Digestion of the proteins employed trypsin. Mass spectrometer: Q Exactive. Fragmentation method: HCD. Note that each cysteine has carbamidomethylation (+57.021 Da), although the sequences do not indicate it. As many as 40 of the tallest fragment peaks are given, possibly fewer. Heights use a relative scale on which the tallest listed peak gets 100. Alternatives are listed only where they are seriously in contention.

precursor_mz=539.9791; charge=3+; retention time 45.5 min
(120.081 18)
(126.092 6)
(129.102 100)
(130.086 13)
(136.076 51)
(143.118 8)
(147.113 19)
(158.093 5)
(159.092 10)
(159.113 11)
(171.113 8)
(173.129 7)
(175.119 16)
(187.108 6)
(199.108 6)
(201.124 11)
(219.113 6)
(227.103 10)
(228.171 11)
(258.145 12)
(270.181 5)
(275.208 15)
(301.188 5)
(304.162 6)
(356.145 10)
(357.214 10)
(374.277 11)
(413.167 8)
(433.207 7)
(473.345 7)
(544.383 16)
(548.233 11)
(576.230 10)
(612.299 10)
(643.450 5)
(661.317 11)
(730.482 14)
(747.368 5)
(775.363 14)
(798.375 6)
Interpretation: KAPEEGYLSVAVVKK - 0.99
Mods: none; Molecular formula: C74H124N18O22; Explained intensity: 65%; Backbone bonds with an ion: 9 of 14; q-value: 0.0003; Order taken from the database: K1-G6
Assignments: y1-H2O 129.102 | y1-NH3 130.086 | imm. Y 136.076 | y1 147.113 | internal SVA 258.145 | internal VAV 270.181 | y2 275.208 | internal PEE 356.145 | internal SVAV 357.214 | y3 374.277 | internal PEEG 413.167 | y4 473.345 | y5 544.383 | internal PEEGY 576.230 | b6 612.299 | y6 643.450 | y7 730.482 | a7 747.368 | b7 775.363
Another precursor seems to contribute: KTSLQDFHLDEER, 3+, precursor 539.93. Ions: y1 175.119 | y2 304.162 | y3 433.207 | y4 548.233 | y5 661.317 | y6 798.375